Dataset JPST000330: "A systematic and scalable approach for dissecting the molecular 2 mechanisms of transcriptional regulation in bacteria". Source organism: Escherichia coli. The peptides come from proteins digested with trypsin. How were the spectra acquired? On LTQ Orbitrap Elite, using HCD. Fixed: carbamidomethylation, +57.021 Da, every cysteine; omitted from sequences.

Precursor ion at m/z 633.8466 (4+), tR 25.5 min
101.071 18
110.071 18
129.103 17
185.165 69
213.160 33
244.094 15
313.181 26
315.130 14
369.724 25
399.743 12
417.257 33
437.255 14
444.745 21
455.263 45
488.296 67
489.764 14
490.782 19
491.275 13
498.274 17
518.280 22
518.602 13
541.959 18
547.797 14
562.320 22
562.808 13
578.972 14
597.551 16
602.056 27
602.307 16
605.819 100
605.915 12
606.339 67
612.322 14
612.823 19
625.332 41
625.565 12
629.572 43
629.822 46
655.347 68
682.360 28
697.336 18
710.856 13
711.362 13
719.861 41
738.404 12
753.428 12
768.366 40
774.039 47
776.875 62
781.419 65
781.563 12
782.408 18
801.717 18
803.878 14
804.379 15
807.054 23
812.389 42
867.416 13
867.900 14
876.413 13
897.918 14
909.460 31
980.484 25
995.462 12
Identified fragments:
417.257: y4
488.296: y5 +A
313.181: y6²⁺ +H
369.724: y7²⁺ +L
498.274: y9²⁺ +QE
562.320: y10²⁺ +K
437.255: y12³⁺ +VS
518.280: y14³⁺ +NE
541.959: y15³⁺ +A
213.160: b2 +LV
455.263: b8²⁺
490.782: b9²⁺ +A
547.797: b10²⁺ +N
612.322: b11²⁺ +E
682.360: b18³⁺
129.103: y1-H2O
489.764: y9-NH3²⁺
185.165: a2
244.094: internal-NE
315.130: internal-ANE
101.071: imm. Q
110.071: imm. H
491.275: b9²⁺ M+1
612.823: b11²⁺ M+1
Likeliest peptide: LVDRPTVQANEVSKQELHAGGRK
Confidence in the match: 99%
Modified residues: none | Molecular formula: C107H182N36O35 | Precursor error: +0.2 ppm | Cleavages seen: 11 of 22 | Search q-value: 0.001 | Protein: G/U mismatch-specific DNA glycosylase (mug, P0A9H1) | Position in protein: 69-91 | Taxon: Escherichia coli | Order taken from the database: L1-V2, D3-Q8, V12-S13, Q15-E16, G20-K23